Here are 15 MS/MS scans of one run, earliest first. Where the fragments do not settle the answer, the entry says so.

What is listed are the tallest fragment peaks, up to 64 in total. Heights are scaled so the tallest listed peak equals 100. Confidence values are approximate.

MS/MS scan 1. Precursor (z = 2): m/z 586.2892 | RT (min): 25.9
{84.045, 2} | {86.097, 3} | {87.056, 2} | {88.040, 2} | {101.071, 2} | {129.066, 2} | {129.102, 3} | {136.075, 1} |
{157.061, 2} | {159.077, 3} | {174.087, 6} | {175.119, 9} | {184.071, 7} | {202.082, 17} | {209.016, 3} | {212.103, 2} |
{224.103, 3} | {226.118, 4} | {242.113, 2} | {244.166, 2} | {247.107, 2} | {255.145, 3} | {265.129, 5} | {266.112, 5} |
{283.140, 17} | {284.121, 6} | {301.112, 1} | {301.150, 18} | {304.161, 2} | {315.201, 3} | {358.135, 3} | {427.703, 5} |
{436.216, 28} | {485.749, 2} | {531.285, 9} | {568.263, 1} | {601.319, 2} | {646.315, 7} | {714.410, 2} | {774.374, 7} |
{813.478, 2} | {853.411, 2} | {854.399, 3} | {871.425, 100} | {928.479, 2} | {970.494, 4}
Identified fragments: 175.119 is y1 +R; 304.161 is y2 +E; 531.285 is y4 +NI; 646.315 is y5 +D; 774.374 is y6 +Q; 871.425 is y7 +P; 436.216 is y7(2+); 970.494 is y8 +V; 485.749 is y8(2+); 202.082 is b2 +NS; 301.150 is b3 +V; 853.411 is y7-H2O; 854.399 is y7-NH3; 427.703 is y7-NH3(2+); 184.071 is b2-H2O; 283.140 is b3-H2O; 284.121 is b3-NH3; 87.056 is a1; 174.087 is a2; 226.118 is internal PQ; 358.135 is internal QDN; 84.045 is immonium E-H2O; 86.097 is immonium L/I; 88.040 is immonium D; 101.071 is immonium Q
Sequence: NSVPQDNIER [99%]
Modified residues: none | Molecular formula: C47H78N16O19 | Backbone bonds with an ion: 7 of 9 | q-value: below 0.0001 | Observed mass: 1170.564 Da | Order not shown by the fragments: N1-S2, N7-I8

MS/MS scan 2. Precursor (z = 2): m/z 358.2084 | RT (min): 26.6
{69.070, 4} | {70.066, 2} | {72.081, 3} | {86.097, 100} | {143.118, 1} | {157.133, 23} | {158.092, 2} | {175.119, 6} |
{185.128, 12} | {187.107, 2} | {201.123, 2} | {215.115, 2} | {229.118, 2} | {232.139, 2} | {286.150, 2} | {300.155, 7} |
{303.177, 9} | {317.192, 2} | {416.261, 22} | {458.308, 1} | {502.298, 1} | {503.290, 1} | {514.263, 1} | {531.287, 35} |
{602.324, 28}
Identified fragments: 175.119 is y1 +R; 232.139 is y2 +G; 303.177 is y3 +A; 416.261 is y4 +L; 531.287 is y5 +D; 602.324 is y6 +A; 185.128 is b2 +IA; 300.155 is b3 +D; 158.092 is y1-NH3; 215.115 is y2-NH3; 286.150 is y3-NH3; 514.263 is y5-NH3; 157.133 is a2; 201.123 is internal DL-CO; 229.118 is internal DL; 86.097 is immonium L/I
Sequence: IADLAGR [98%]
Modified residues: none | Molecular formula: C30H54N10O10 | Backbone bonds with an ion: 6 of 6 | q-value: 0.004 | Observed mass: 714.402 Da | Order not shown by the fragments: none

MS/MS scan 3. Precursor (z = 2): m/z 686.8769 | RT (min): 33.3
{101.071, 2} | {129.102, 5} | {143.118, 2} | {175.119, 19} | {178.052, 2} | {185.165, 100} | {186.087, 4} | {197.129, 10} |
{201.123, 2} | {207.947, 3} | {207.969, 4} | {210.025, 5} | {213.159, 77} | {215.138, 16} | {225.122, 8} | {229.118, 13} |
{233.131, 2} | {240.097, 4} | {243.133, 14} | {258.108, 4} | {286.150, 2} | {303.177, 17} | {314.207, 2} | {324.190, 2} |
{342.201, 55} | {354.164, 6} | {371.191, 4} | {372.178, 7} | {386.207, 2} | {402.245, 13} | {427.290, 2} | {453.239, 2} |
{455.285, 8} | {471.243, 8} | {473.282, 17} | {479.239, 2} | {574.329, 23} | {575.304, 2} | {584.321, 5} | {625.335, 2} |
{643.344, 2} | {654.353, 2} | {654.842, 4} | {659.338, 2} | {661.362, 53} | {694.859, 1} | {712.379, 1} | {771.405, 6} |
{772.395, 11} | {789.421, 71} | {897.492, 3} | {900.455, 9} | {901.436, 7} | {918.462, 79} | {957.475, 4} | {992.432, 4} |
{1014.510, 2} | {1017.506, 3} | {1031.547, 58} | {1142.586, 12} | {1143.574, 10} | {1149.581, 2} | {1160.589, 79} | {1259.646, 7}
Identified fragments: 175.119 is y1 +R; 303.177 is y2 +Q; 402.245 is y3 +V; 473.282 is y4 +A; 574.329 is y5 +T; 661.362 is y6 +S; 789.421 is y7 +Q; 918.462 is y8 +E; 1031.547 is y9 +L; 1160.589 is y10 +E; 1259.646 is y11 +V; 213.159 is b2 +IV; 342.201 is b3 +E; 455.285 is b4 +L; 712.379 is b6 +EQ; 286.150 is y2-NH3; 771.405 is y7-H2O; 772.395 is y7-NH3; 386.207 is y7-H2O(2+); 901.436 is y8-NH3; 1014.510 is y9-NH3; 1142.586 is y10-H2O; 324.190 is b3-H2O; 185.165 is a2; 314.207 is a3; 427.290 is a4; 201.123 is internal VE-CO; 215.138 is internal EL-CO; 225.122 is internal EL-H2O; 229.118 is internal VE; 240.097 is internal EQ-H2O; 243.133 is internal EL; 258.108 is internal EQ; 354.164 is internal ELE-H2O; 371.191 is internal LEQ; 372.178 is internal ELE; 471.243 is internal VELE; 101.071 is immonium Q
Sequence: IVELEQSTAVQR [99%]
Modified residues: none | Molecular formula: C58H101N17O21 | Backbone bonds with an ion: 11 of 11 | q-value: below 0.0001 | Observed mass: 1371.739 Da | Order not shown by the fragments: none

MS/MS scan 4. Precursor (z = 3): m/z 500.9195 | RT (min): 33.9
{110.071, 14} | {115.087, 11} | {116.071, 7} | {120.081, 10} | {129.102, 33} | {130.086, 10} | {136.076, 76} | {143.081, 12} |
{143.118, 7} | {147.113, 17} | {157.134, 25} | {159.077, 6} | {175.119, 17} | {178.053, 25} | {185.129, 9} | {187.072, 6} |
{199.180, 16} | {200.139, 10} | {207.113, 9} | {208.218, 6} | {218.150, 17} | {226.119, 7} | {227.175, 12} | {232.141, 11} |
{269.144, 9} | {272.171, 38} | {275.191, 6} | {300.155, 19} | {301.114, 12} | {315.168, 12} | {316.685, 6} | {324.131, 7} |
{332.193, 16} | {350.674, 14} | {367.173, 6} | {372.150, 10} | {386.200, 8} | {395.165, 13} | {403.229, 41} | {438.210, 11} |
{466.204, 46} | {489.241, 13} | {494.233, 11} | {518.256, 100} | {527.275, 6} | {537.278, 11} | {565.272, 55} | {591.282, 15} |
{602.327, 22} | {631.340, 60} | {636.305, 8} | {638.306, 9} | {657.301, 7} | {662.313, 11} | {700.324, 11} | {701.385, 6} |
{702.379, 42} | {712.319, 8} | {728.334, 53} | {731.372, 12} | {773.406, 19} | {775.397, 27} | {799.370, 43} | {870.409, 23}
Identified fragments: 147.113 is y1 +K; 218.150 is y2 +A; 332.193 is y3 +N; 403.229 is y4 +A; 518.256 is y5 +D; 631.340 is y6 +L; 702.379 is y7 +A; 143.081 is b2 +AA; 395.165 is b4 +DH; 466.204 is b5 +A; 565.272 is b6 +V; 728.334 is b7 +Y; 799.370 is b8 +A; 870.409 is b9 +A; 129.102 is y1-H2O; 130.086 is y1-NH3; 200.139 is y2-H2O; 315.168 is y3-NH3; 386.200 is y4-NH3; 115.087 is a2; 367.173 is a4; 438.210 is a5; 537.278 is a6; 157.134 is internal AL-CO; 159.077 is internal AD-CO; 185.129 is internal AL; 187.072 is internal AD; 300.155 is internal ALD; 301.114 is internal DAN; 324.131 is internal ADH; 372.150 is internal DANA; 110.071 is immonium H; 136.076 is immonium Y
Sequence: AADHAVYAALDANAK [99%]
Modified residues: none | Molecular formula: C65H101N19O22 | Backbone bonds with an ion: 12 of 14 | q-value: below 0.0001 | Observed mass: 1499.737 Da | Order not shown by the fragments: D3-H4

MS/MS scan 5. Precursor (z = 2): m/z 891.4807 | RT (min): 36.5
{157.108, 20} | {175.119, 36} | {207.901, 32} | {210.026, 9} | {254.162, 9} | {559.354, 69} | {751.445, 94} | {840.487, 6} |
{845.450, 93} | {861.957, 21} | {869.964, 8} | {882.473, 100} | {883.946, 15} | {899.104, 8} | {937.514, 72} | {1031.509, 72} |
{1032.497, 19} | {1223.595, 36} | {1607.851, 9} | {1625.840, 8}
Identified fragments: 175.119 is y1 +R; 559.354 is y5; 845.450 is y8 +GND; 1031.509 is y10 +AD; 1625.840 is y16; 254.162 is b2 +RP; 751.445 is b7; 937.514 is b9 +AD; 1223.595 is b12 +GND; 1607.851 is b16; 157.108 is y1-H2O; 882.473 is prec-H2O(2+)
Sequence: RPVVIADADGNDTIAVR [90%]
Modified residues: none | Molecular formula: C75H128N24O26 | Backbone bonds with an ion: 6 of 16 | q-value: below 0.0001 | Observed mass: 1780.947 Da | Order not shown by the fragments: V3-D7, A8-D9, G10-D12, T13-V16

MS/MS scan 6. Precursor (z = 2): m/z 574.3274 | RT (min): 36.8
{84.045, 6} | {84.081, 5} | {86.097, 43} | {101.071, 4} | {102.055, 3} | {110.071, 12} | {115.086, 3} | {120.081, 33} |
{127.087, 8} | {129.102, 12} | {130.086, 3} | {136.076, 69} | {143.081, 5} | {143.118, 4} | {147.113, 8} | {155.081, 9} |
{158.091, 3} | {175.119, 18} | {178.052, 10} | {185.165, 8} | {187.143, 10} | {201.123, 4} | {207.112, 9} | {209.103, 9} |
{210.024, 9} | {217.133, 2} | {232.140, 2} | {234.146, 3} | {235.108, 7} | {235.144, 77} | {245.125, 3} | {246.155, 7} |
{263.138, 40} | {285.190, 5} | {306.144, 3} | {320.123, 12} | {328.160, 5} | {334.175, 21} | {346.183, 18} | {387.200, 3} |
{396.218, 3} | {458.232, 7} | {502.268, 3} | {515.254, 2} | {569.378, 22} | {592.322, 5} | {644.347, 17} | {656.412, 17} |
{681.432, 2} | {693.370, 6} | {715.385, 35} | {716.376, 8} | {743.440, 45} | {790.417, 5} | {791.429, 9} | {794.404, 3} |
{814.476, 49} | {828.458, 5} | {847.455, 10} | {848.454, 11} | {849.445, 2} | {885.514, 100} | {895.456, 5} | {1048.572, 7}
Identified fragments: 175.119 is y1 +R; 569.378 is y5; 285.190 is y5(2+); 656.412 is y6 +S; 743.440 is y7 +S; 814.476 is y8 +A; 885.514 is y9 +A; 1048.572 is y10 +Y; 263.138 is b2 +VY; 334.175 is b3 +A; 158.091 is y1-NH3; 245.125 is b2-H2O; 387.200 is b4-H2O; 235.144 is a2; 115.086 is internal AA-CO; 143.081 is internal AA; 207.112 is internal YA-CO; 235.108 is internal YA; 306.144 is internal YAA; 86.097 is immonium L/I; 136.076 is immonium Y
Sequence: VYAASSPALLR [99%]
Modified residues: none | Molecular formula: C52H86N14O15 | Backbone bonds with an ion: 7 of 10 | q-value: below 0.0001 | Observed mass: 1146.640 Da | Order not shown by the fragments: P7-L10

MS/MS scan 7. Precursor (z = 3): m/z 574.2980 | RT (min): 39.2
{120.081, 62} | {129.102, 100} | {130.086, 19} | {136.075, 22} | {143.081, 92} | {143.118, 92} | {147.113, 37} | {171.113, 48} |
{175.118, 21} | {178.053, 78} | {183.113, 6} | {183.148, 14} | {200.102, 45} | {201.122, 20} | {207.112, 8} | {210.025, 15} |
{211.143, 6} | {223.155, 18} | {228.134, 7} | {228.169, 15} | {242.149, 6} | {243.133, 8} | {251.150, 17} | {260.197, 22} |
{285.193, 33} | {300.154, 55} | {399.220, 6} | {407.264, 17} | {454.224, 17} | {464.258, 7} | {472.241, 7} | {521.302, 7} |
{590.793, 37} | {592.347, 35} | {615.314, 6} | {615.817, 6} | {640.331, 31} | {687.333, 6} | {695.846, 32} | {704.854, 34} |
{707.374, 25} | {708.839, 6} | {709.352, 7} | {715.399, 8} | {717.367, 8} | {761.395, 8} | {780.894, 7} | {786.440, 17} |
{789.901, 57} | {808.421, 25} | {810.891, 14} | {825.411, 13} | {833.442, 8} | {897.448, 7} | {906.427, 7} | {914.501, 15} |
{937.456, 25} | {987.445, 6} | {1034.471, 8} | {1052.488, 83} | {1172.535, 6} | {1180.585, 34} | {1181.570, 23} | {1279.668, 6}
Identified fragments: 147.113 is y1 +K; 260.197 is y2 +L; 407.264 is y3 +F; 521.302 is y4 +N; 592.347 is y5 +A; 707.374 is y6 +D; 808.421 is y7 +T; 937.456 is y8 +E; 1052.488 is y9 +D; 1180.585 is y10 +K; 590.793 is y10(2+); 1279.668 is y11 +V; 640.331 is y11(2+); 704.854 is y12(2+) +E; 761.395 is y13(2+) +I; 789.901 is y14(2+) +G; 825.411 is y15(2+) +A; 143.081 is b2 +AA; 200.102 is b3 +G; 129.102 is y1-H2O; 130.086 is y1-NH3; 1034.471 is y9-H2O; 695.846 is y12-H2O(2+); 780.894 is y14-H2O(2+); 143.118 is internal GI-CO; 171.113 is internal GI; 228.169 is internal VK; 242.149 is internal AGI; 243.133 is internal IE; 300.154 is internal GIE; 399.220 is internal GIEV; 472.241 is internal EVKD; 120.081 is immonium F
Sequence: AAGIEVKDETDANFLK [99%]
Modified residues: none | Molecular formula: C75H121N19O27 | Backbone bonds with an ion: 15 of 15 | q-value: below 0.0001 | Observed mass: 1719.872 Da | Order not shown by the fragments: none

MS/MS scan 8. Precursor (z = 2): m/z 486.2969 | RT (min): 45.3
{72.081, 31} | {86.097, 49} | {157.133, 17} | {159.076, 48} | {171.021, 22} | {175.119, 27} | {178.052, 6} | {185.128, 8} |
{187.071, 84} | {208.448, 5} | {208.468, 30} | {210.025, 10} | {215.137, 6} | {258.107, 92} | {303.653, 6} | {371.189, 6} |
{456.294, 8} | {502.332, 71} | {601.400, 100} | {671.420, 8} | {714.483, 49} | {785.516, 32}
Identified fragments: 175.119 is y1 +R; 502.332 is y4 +TIL; 601.400 is y5 +V; 714.483 is y6 +L; 785.516 is y7 +A; 187.071 is b2 +DA; 258.107 is b3 +A; 371.189 is b4 +L; 159.076 is a2; 157.133 is internal AL-CO; 185.128 is internal AL; 215.137 is internal TI; 72.081 is immonium V; 86.097 is immonium L/I
Sequence: DAALVTILR [99%]
Modified residues: none | Molecular formula: C43H78N12O13 | Backbone bonds with an ion: 5 of 8 | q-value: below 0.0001 | Observed mass: 970.579 Da | Order not shown by the fragments: D1-A2, T6-L8

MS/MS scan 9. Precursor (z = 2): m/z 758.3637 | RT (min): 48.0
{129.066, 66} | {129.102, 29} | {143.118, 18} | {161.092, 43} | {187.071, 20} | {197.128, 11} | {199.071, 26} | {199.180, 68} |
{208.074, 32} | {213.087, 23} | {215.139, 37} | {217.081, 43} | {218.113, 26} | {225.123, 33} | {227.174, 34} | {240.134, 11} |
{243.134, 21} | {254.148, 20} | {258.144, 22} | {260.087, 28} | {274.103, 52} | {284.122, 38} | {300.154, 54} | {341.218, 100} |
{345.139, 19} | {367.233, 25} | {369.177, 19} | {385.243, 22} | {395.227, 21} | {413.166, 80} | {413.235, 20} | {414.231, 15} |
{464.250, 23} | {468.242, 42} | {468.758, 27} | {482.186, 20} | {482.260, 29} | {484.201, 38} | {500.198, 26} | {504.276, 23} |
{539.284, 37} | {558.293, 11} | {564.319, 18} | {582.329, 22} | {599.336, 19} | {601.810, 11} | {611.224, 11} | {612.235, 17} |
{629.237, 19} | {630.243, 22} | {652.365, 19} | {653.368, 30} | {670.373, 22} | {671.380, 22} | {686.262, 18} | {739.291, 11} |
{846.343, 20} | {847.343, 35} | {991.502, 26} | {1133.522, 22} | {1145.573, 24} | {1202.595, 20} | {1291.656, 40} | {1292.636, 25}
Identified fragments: 161.092 is y2 +AA; 218.113 is y3 +G; 846.343 is y9; 243.134 is b2 +EL; 300.154 is b3 +G; 413.235 is b4 +L; 599.336 is b6 +SV; 670.373 is b7 +A; 225.123 is b2-H2O; 395.227 is b4-H2O; 482.260 is b5-H2O; 652.365 is b7-H2O; 215.139 is a2; 385.243 is a4
Sequence: ELGLSVAPDAESEGAA [90%]
Modified residues: none | Molecular formula: C63H102N16O27 | Backbone bonds with an ion: 7 of 15 | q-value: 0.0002 | Observed mass: 1514.713 Da | Order not shown by the fragments: E1-L2, S5-V6, P8-E13

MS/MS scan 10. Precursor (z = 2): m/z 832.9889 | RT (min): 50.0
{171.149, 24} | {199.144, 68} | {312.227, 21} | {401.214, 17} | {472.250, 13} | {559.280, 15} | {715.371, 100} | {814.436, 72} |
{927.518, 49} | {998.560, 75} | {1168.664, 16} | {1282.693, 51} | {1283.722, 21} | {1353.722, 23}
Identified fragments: 401.214 is y3 +PER; 472.250 is y4 +A; 559.280 is y5 +S; 715.371 is y7 +GV; 814.436 is y8 +V; 927.518 is y9 +L; 998.560 is y10 +A; 1168.664 is y12 +GL; 1282.693 is y13 +N; 1353.722 is y14 +A; 199.144 is b2 +VV; 312.227 is b3 +L; 171.149 is a2
Sequence: VVLANGLALVGVSAPER [99%]
Modified residues: none | Molecular formula: C74H129N21O22 | Backbone bonds with an ion: 11 of 16 | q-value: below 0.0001 | Observed mass: 1663.963 Da | Order not shown by the fragments: G6-L7, G11-V12, P15-R17

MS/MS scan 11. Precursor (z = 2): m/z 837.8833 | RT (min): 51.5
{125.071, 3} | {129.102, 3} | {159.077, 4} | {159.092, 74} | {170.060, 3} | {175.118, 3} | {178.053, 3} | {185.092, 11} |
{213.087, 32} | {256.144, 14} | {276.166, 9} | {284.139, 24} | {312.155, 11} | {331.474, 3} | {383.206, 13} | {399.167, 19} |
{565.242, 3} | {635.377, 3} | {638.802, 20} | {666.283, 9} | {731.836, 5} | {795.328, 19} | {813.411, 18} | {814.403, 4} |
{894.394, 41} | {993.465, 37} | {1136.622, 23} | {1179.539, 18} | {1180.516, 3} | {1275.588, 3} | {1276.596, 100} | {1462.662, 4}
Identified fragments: 175.118 is y1 +R; 276.166 is y2 +T; 565.242 is y4 +C(cam)E; 666.283 is y5 +T; 795.328 is y6 +E; 894.394 is y7 +V; 993.465 is y8 +V; 1179.539 is y9 +W; 1276.596 is y10 +P; 638.802 is y10(2+); 1462.662 is y11 +W; 731.836 is y11(2+); 213.087 is b2 +DP; 399.167 is b3 +W; 185.092 is a2; 256.144 is internal PW-CO; 284.139 is internal PW; 383.206 is internal PWV; 159.092 is immonium W
Sequence: DPWPWVVETC(cam)ETR [99%]
Modified residues: carbamidomethylation on C10 | Molecular formula: C75H107N19O23S | Backbone bonds with an ion: 10 of 12 | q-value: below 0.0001 | Observed mass: 1673.752 Da | Order not shown by the fragments: D1-P2, C10-E11

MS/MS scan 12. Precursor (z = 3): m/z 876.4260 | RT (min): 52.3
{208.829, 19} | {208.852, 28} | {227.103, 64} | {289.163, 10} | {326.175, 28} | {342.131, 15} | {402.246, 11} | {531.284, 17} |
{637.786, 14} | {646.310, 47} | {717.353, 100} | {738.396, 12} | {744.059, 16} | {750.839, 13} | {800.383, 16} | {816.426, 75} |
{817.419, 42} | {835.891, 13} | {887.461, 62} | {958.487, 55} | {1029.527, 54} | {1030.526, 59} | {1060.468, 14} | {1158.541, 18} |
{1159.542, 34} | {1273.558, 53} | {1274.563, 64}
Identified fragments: 289.163 is y2 +NR; 402.246 is y3 +L; 531.284 is y4 +E; 646.310 is y5 +D; 717.353 is y6 +A; 816.426 is y7 +V; 887.461 is y8 +A; 958.487 is y9 +A; 1029.527 is y10 +A; 1158.541 is b10; 1273.558 is b11 +D; 227.103 is internal PE; 342.131 is internal DPE; 1030.526 is y10 isotope; 1274.563 is b11 isotope
Sequence: TTFDQHLSEVDPEVAAAVADELNR [90%]
Modified residues: none | Molecular formula: C112H175N31O42 | Backbone bonds with an ion: 11 of 23 | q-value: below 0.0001 | Observed mass: 2626.256 Da | Order not shown by the fragments: T1-V10, P12-V14, N23-R24

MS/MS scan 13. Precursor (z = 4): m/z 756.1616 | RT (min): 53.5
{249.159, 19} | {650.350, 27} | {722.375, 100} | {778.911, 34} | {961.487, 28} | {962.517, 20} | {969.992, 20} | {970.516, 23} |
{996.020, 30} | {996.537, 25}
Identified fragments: 961.487 is y8; 650.350 is y12(2+); 722.375 is y14(2+) +GS; 778.911 is y15(2+) +I
Sequence: GVLSADQLAEVPTALIGSPAAVAEQLHAHR [60%]; something unlisted [40%]
Observed mass: 3020.617 Da

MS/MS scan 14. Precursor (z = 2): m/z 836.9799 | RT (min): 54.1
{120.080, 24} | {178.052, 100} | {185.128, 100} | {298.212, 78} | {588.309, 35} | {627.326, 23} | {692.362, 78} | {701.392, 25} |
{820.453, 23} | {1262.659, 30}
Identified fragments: 692.362 is y7; 820.453 is y8 +K; 1262.659 is y12; 185.128 is b2 +LA; 298.212 is b3 +L
Sequence: LALIDDVIKPGYAALT [90%]
Modified residues: none | Molecular formula: C78H129N17O23 | Backbone bonds with an ion: 5 of 15 | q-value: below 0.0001 | Observed mass: 1671.945 Da | Order not shown by the fragments: L1-A2, D5-I8, P10-T16

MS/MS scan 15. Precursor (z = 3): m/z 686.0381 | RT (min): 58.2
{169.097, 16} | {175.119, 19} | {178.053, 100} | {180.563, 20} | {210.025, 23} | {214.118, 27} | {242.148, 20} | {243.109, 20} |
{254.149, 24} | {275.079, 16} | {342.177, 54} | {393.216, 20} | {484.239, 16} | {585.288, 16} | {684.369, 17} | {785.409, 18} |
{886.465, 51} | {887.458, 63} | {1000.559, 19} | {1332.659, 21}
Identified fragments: 585.288 is y5; 684.369 is y6 +V; 785.409 is y7 +T; 393.216 is y7(2+); 886.465 is y8 +T; 214.118 is b2 +VN; 342.177 is b3 +Q
Sequence: VNQIGTLTETLTTVETAHK [90%]
Modified residues: none | Molecular formula: C88H150N24O32 | Backbone bonds with an ion: 6 of 18 | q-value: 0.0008 | Observed mass: 2055.092 Da | Order not shown by the fragments: V1-N2, I4-L11, E15-K19

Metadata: Biological source: Amycolatopsis mediterranei S699. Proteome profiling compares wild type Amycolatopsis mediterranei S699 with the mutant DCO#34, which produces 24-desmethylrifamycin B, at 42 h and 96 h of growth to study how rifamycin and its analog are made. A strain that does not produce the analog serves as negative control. Sample details: material: cells. Digestion protease: trypsin. Acquisition was done on Q Exactive.